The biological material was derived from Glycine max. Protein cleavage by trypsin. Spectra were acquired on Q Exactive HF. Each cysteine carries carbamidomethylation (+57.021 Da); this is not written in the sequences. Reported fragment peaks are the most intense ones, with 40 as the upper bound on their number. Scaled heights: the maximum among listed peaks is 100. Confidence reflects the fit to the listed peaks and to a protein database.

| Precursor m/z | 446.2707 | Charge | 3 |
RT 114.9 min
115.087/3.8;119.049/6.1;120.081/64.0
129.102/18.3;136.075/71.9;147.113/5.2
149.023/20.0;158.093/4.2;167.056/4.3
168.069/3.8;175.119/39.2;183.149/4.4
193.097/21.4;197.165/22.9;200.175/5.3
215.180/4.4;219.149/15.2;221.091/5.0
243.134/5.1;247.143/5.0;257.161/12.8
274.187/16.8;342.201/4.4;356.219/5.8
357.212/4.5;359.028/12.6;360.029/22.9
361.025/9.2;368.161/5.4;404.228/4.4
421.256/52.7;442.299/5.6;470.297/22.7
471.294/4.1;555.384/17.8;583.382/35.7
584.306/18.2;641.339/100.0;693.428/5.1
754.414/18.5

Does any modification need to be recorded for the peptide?
Nope.

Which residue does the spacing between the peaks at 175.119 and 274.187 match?
With a residue mass of 99.068, valine (V) matches the gap of 99.068.

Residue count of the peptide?
Residues: 11.

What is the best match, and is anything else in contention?
KVELLLGYFVR
Probability: 0.99

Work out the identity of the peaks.
120.081 is imm. F | 136.075 is imm. Y | 158.093 is y1-NH3 | 175.119 is y1 | 193.097 is internal-GY-CO | 200.175 is a2 | 219.149 is internal-FV-CO | 221.091 is internal-GY | 243.134 is internal-EL | 247.143 is internal-FV | 257.161 is y2-NH3 | 274.187 is y2 | 342.201 is internal-VEL | 356.219 is internal-ELL | 357.212 is b3 | 368.161 is internal-GYF | 404.228 is y3-NH3 | 421.256 is y3 | 442.299 is a4 | 470.297 is b4 | 555.384 is a5 | 583.382 is b5 | 641.339 is y5

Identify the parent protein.
demethylphylloquinone reductase (LOC100795521, I1K526), residues 310 to 320.

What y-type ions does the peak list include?
y1, y2, y3 and y5.

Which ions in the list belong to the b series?
b3, b4 and b5.

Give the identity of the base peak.
The ion y5 gives the peak at m/z 641.339; it corresponds to the last 5 residues (GYFVR), charge 1+.